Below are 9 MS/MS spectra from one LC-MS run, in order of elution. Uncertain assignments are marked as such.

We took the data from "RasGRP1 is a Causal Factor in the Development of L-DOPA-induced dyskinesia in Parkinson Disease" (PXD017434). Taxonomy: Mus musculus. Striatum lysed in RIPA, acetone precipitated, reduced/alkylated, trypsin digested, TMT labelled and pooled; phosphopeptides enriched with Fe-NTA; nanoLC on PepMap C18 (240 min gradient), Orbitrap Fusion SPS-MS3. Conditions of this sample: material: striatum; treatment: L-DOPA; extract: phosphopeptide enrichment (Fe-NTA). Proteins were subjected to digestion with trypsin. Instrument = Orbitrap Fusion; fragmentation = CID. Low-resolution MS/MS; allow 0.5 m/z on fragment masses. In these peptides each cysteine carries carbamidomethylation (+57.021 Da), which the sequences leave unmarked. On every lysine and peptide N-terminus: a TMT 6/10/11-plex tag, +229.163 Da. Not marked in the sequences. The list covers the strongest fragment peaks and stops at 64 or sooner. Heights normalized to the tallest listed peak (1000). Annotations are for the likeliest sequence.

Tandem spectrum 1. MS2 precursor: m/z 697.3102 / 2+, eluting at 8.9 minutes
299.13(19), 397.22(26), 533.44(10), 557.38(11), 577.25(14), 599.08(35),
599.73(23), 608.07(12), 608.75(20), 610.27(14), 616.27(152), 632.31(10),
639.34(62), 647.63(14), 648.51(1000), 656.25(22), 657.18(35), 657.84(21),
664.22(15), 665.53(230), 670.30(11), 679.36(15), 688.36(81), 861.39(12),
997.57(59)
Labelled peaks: {"y8": 997.57, "b1 +S[+79.9663]": 397.22, "b5": 861.39, "prec-H3PO4++": 648.51, "prec-H2O++": 688.36}
Interpretation: S[+79.9663]PTHEM[+15.9949]NPR
Estimated confidence: highly likely, 90%
Formula: C51[13C]4H90N16[15N]O21PS | Theoretical neutral mass: 1392.6060 Da | Precursor error: -0.1 ppm | Explained intensity: 61% | Stretches of unproven order: P2-E5, M6-R9

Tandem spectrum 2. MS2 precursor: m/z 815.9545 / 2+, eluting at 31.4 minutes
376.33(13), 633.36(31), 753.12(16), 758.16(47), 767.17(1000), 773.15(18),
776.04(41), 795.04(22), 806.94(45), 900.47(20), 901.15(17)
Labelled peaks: {"y1 +K": 376.33, "y3 +QE": 633.36, "b4-H3PO4": 900.47, "prec-H3PO4++": 767.17, "prec-H2O++": 806.94}
Interpretation: KTET[+79.9663]QEK
Estimated confidence: about even, 50%
Other possibilities: KT[+79.9663]ETQEK [about even, 40%]
Too few site-determining ions to place the modification firmly.

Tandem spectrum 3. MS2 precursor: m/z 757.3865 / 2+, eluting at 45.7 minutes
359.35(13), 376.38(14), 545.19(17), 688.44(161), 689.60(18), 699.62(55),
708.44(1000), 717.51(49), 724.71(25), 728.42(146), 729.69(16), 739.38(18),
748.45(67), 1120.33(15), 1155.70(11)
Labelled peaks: {"y1 +K": 376.38, "y4 +PQS": 688.44, "b6-H3PO4": 728.42, "prec-H3PO4++": 708.44, "prec-H2O++": 748.45, "y4 M+1": 689.60}
Interpretation: ESVGGS[+79.9663]PQSK
Estimated confidence: more likely than not, 75%
Other possibilities: ES[+79.9663]VGGSPQSK [less likely, 15%]
Too few site-determining ions to place the modification firmly.

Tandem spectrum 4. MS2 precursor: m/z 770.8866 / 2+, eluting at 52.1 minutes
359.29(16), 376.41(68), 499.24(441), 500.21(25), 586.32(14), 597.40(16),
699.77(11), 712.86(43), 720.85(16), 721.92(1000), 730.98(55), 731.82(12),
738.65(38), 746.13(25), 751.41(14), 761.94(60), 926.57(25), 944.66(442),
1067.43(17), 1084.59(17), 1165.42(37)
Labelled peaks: {"y1 +K": 376.41, "y7": 944.66, "b3 +EAS[+79.9663]": 597.40, "y7-H2O": 926.57, "b3-H3PO4": 499.24, "prec-H3PO4++": 721.92, "prec-H2O++": 761.94, "b3-H3PO4 M+1": 500.21}
Interpretation: EAS[+79.9663]PPTSADK
Estimated confidence: highly likely, 85%
Formula: C57[13C]8H108N13[15N]2O25P | Theoretical neutral mass: 1539.7587 Da | Precursor error: -0.1 ppm | Explained intensity: 87% | Stretches of unproven order: E1-S3, P4-D9

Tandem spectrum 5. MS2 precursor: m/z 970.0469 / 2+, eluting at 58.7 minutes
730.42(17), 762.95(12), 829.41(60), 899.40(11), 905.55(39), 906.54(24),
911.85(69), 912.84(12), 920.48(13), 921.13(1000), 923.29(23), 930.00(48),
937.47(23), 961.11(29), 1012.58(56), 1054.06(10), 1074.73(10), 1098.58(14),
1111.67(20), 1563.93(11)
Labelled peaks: {"y5": 730.42, "b7-H3PO4": 1111.67, "prec-H3PO4++": 921.13, "prec-H2O++": 961.11}
Interpretation: SPATVKS[+79.9663]PGEAK
Estimated confidence: about even, 50%
Other possibilities: S[+79.9663]PATVKSPGEAK [less likely, 30%]; SPAT[+79.9663]VKSPGEAK [less likely, 10%]
Too few site-determining ions to place the modification firmly.

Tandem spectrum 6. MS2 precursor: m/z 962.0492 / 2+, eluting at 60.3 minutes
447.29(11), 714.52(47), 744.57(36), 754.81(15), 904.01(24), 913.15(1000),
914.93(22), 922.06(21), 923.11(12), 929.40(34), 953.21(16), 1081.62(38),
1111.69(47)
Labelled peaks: {"y2 +AK": 447.29, "y5 +PAE": 744.57, "b7-H3PO4": 1081.62, "prec-H3PO4++": 913.15}
Interpretation: SPAAVKS[+79.9663]PAEAK
Estimated confidence: more likely than not, 70%
Other possibilities: S[+79.9663]PAAVKSPAEAK [less likely, 15%]
Too few site-determining ions to place the modification firmly.

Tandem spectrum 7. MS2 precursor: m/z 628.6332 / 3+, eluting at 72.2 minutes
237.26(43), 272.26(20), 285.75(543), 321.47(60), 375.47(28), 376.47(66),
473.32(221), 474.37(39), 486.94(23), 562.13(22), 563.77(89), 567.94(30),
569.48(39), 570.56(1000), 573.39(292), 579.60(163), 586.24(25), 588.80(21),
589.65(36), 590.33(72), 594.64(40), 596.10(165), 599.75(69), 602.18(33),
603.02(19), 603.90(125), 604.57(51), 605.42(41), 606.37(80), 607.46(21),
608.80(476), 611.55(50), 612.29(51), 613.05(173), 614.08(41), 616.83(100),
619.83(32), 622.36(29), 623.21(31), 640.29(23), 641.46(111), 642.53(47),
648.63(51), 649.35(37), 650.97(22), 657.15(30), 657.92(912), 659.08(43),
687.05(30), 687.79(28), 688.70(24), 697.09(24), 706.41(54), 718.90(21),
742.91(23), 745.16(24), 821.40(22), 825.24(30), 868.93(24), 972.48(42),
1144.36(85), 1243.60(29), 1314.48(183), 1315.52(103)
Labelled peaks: {"y1 +K": 376.47, "y2 +P": 473.32, "y2++": 237.26, "y3 +P": 570.56, "y3++": 285.75, "y4 +A": 641.46, "b6": 972.48, "b6++": 486.94, "b8 +GD": 1144.36, "b9 +V": 1243.60, "b9++": 622.36, "b10 +A": 1314.48, "b10++": 657.92, "b5-H2O": 825.24, "b8-H2O++": 563.77, "b10-H3PO4++": 608.80, "y10++ or b9-H2O++": 613.05, "prec-H3PO4+++": 596.10, "y2 M+1": 474.37, "y4 M+1": 642.53, "b10 M+1": 1315.52}
Interpretation: DM[+15.9949]S[+79.9663]PSEGDVAPPK
Estimated confidence: more likely than not, 80%
Other possibilities: DM[+15.9949]SPS[+79.9663]EGDVAPPK [less likely, 15%]
Too few site-determining ions to place the modification firmly.

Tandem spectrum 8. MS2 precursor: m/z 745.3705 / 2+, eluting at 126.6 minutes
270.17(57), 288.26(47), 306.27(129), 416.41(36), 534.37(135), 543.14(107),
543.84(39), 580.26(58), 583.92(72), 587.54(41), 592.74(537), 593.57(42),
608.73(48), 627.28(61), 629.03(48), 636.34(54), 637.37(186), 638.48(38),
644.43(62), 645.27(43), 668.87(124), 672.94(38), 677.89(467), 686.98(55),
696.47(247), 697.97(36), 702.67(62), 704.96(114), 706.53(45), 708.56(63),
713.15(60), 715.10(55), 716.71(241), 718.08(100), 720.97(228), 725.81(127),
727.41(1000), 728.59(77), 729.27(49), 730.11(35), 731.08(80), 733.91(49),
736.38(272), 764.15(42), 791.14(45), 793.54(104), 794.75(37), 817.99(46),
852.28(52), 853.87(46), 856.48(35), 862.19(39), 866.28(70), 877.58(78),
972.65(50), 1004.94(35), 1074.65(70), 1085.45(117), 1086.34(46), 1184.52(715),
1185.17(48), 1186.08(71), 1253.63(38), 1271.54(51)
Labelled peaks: {"y3 +STV": 306.27, "y11": 1074.65, "b2 +SV": 416.41, "b5 +SS[+79.9663]G": 727.41, "b8 +SGT": 972.65, "b9 +L": 1085.45, "b10 +V": 1184.52, "b11 +S": 1271.54, "y3-H2O": 288.26, "b11-H2O": 1253.63, "prec-H3PO4++": 696.47, "prec-H2O++": 736.38, "b5 M+1": 728.59, "b9 M+1": 1086.34}
Interpretation: SVSS[+79.9663]GSGTLVSTV
Estimated confidence: less likely, 30%
Other possibilities: SVSSGSGT[+79.9663]LVSTV [less likely, 30%]; SVS[+79.9663]SGSGTLVSTV [less likely, 25%]; SVSSGS[+79.9663]GTLVSTV [less likely, 10%]
Too few site-determining ions to place the modification firmly.

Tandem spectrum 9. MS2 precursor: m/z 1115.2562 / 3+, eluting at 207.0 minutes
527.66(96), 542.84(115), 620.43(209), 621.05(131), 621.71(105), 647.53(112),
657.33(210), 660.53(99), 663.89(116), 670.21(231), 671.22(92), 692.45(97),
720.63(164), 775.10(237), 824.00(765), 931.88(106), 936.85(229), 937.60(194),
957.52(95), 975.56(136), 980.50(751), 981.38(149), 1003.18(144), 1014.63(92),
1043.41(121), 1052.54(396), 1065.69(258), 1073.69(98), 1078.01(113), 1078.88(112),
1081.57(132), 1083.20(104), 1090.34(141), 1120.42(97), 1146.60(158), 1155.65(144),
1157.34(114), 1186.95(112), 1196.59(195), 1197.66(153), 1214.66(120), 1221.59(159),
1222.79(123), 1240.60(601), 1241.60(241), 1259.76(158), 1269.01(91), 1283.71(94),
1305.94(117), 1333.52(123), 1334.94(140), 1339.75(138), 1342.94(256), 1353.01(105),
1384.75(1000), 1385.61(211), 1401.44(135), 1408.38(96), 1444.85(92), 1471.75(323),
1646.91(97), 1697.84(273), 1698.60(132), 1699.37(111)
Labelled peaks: {"y4": 647.53, "y9": 1240.60, "y10 +V": 1339.75, "y13 +PPL": 1646.91, "y13++": 824.00, "y15++ +PE": 936.85, "y16++ +S": 980.50, "y18++ +GI": 1065.69, "y23++": 1342.94, "b7": 1014.63, "b9 +SI": 1214.66, "b11 +GI": 1384.75, "b12 +S": 1471.75, "b14 +PE": 1697.84, "b17++ +PPL": 1003.18, "b18++ +V": 1052.54, "b9-H2O": 1196.59, "b9-H2O M+1": 1197.66, "b11 M+1": 1385.61}
Interpretation: ETEALLQSIGISPEPPLVPTPMS[+79.9663]PSSK
Estimated confidence: more likely than not, 70%
Other possibilities: ETEALLQSIGISPEPPLVPT[+79.9663]PMSPSSK [less likely, 15%]
Too few site-determining ions to place the modification firmly.